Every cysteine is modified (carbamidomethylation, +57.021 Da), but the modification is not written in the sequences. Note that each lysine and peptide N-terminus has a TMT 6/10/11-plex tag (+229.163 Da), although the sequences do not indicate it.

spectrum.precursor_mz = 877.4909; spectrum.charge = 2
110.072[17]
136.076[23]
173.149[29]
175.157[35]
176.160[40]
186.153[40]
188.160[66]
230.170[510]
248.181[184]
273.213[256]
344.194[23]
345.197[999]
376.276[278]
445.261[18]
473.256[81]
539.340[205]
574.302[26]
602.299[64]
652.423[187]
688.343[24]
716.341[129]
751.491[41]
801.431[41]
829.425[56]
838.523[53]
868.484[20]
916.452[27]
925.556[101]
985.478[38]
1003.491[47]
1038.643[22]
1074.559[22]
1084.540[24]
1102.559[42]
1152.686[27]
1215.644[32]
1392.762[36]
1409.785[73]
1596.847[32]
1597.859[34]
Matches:
#1 N(+0.98)QENISSVLYK (possible)
#2 N(+0.98)QENLSSVLYK (possible)
These differ only by I and L, which have the same mass.
Ion assignments under the best match:
b1: 345.197
cleaved tag: 230.170
y1: 376.276
y2: 539.340
y3: 652.423
b4: 716.341
y6: 925.556
b2: 473.256
y10: 1409.785
b3: 602.299
b5: 829.425
y5: 838.523
b7: 1003.491
b8: 1102.559
a5: 801.431
y4: 751.491
b7-H2O: 985.478
y10-NH3: 1392.762
b9: 1215.644
b6: 916.452
y8: 1152.686
a3: 574.302
b8-H2O: 1084.540
a4: 688.343
imm. Y: 136.076
y7: 1038.643
a8: 1074.559
prec-H2O 2+: 868.484
a2: 445.261

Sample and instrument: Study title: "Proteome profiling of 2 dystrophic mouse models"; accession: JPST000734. Taxon: Mus musculus. Conditions of this sample: strain: C57BL/6 background; material: tibialis anterior muscle; health: mixed: healthy and Duchenne muscular dystrophy models; multiplexed genotypes: wild type, mdx, mdx52 (3 mice each); fraction: IEF fraction 24. The protease used was trypsin. Measured on Q Exactive (HCD).